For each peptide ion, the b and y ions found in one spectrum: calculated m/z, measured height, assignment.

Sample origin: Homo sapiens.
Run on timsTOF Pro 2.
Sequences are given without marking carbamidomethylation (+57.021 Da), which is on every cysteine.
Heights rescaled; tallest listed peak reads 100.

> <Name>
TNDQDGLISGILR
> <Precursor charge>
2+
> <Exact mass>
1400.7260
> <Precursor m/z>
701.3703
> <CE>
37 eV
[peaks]
1) 331.125 <69> b(3)
2) 458.309 <40> y(4)
3) 545.341 <100> y(5)
4) 574.210 <34> b(5)
5) 658.425 <54> y(6)
6) 771.509 <38> y(7)
7) 828.530 <38> y(8)
8) 857.400 <31> b(8)
9) 943.557 <31> y(9)
10) 1071.616 <36> y(10)
11) 1186.643 <54> y(11)
//

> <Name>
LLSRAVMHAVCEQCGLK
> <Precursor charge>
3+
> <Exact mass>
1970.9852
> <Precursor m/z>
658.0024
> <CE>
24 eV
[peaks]
1) 227.175 <11> b(2)
2) 314.207 <15> b(3)
3) 828.394 <8> b(14)^2
4) 829.900 <13> y(14)^2
5) 873.416 <100> y(15)^2
6) 929.958 <13> y(16)^2
7) 1201.545 <4> y(10)
//

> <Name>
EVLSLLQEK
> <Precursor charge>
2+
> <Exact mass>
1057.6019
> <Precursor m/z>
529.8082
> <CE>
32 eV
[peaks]
1) 404.214 <97> y(3)
2) 429.234 <84> b(4)
3) 517.298 <87> y(4)
4) 630.382 <59> y(5)
5) 717.414 <76> y(6)
6) 830.498 <66> y(7)
7) 929.567 <100> y(8)
//

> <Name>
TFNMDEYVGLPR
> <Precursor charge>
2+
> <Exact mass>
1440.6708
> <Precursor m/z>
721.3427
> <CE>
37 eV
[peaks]
1) 272.172 <44> y(2)
2) 363.166 <31> b(3)
3) 385.256 <36> y(3)
4) 442.277 <100> y(4)
5) 494.207 <31> b(4)
6) 541.346 <41> y(5)
7) 609.234 <20> b(5)
8) 704.409 <99> y(6)
9) 738.276 <25> b(6)
10) 833.452 <74> y(7)
11) 901.340 <54> b(7)
12) 948.479 <54> y(8)
13) 1079.519 <50> y(9)
14) 1193.562 <45> y(10)
//

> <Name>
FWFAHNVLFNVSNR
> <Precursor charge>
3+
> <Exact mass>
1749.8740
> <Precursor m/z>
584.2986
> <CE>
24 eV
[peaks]
1) 289.162 <29> y(2)
2) 334.155 <12> b(2)
3) 368.690 <34> y(6)^2
4) 376.194 <36> y(3)
5) 451.719 <40> b(7)^2
6) 475.262 <22> y(4)
7) 508.261 <46> b(8)^2
8) 589.305 <45> y(5)
9) 600.318 <23> y(10)^2
10) 635.836 <32> y(11)^2
11) 638.817 <23> b(10)^2
12) 688.351 <24> b(11)^2
13) 709.370 <100> y(12)^2
14) 736.374 <58> y(6)
15) 802.410 <36> y(13)^2
16) 803.362 <24> b(6)
17) 849.458 <15> y(7)
18) 902.431 <37> b(7)
19) 948.526 <16> y(8)
20) 1015.515 <21> b(8)
21) 1062.569 <6> y(9)
22) 1162.583 <19> b(9)
//

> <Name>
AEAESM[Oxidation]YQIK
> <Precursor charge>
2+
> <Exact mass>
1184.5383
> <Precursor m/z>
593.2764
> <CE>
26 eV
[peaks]
1) 401.167 <57> b(4)
2) 488.199 <41> b(5)
3) 551.319 <47> y(4)
4) 635.234 <39> b(6)
5) 698.354 <35> y(5)
6) 785.386 <100> y(6)
7) 798.297 <29> b(7)
8) 914.429 <58> y(7)
9) 926.356 <30> b(8)
10) 985.466 <75> y(8)
11) 1039.440 <24> b(9)
//

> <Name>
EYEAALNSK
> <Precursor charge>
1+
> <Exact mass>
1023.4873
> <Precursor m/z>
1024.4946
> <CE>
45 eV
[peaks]
1) 348.188 <51> y(3)
2) 422.156 <91> b(3)
3) 461.272 <49> y(4)
4) 493.193 <65> b(4)
5) 532.309 <29> y(5)
6) 564.230 <100> b(5)
7) 603.346 <59> y(6)
8) 677.314 <41> b(6)
9) 732.389 <67> y(7)
10) 791.357 <51> b(7)
11) 878.389 <48> b(8)
//

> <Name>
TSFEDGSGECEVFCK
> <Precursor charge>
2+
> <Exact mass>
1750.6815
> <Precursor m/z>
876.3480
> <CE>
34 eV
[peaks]
1) 307.143 <100> y(2)
2) 465.198 <83> b(4)
3) 580.225 <95> b(5)
4) 842.354 <68> y(6)
5) 910.342 <86> b(9)
6) 1172.471 <81> y(10)
7) 1287.498 <22> y(11)
//

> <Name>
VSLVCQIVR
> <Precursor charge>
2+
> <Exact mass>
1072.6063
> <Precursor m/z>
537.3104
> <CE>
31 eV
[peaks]
1) 387.271 <43> y(3)
2) 399.260 <51> b(4)
3) 515.330 <33> y(4)
4) 675.361 <87> y(5)
5) 774.429 <100> y(6)
6) 887.513 <19> y(7)
7) 974.545 <21> y(8)
//

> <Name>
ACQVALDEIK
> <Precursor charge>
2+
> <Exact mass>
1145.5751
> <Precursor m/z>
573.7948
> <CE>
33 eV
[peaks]
1) 260.197 <37> y(2)
2) 459.202 <83> b(4)
3) 504.266 <35> y(4)
4) 530.239 <36> b(5)
5) 617.350 <72> y(5)
6) 688.388 <68> y(6)
7) 787.456 <77> y(7)
8) 915.515 <100> y(8)
9) 1075.545 <56> y(9)
//

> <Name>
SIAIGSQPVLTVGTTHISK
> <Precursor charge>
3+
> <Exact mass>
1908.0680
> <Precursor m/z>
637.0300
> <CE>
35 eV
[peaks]
1) 234.145 <100> y(2)
2) 385.245 <17> b(4)
3) 585.336 <60> y(5)
4) 626.867 <97> y(12)^2
5) 657.357 <59> b(7)
6) 686.383 <66> y(6)
7) 690.896 <78> y(13)^2
8) 743.405 <57> y(7)
9) 762.923 <63> y(15)^2
10) 842.473 <93> y(8)
11) 943.521 <54> y(9)
12) 1056.605 <89> y(10)
13) 1155.673 <50> y(11)
14) 1252.726 <52> y(12)
//